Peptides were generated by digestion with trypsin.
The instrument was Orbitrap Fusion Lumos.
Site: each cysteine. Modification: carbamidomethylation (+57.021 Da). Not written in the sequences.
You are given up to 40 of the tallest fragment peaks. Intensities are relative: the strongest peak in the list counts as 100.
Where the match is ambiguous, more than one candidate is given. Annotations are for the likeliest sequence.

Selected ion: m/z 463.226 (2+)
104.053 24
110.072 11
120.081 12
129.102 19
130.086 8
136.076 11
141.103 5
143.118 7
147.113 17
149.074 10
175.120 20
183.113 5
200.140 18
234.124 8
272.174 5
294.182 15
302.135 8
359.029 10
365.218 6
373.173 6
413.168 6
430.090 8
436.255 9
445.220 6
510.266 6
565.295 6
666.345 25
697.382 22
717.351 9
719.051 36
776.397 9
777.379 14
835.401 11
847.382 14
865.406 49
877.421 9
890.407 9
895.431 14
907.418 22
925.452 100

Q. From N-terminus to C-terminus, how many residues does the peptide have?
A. A total of 8 residues.

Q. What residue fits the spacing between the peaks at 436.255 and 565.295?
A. The observed gap, 129.040, agrees with the residue mass of glutamate (E), 129.043.

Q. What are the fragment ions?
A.
147.113,y1
294.182,y2
365.218,y3
436.255,y4
565.295,y5
666.345,y6
129.102,y1-H2O
130.086,y1-NH3
776.397,y7-H2O
777.379,y7-NH3
302.135,internal-TEA
373.173,internal-TEAA
104.053,Imm-M
120.081,Imm-F

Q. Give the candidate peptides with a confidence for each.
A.
1) MQTEAAFK	99%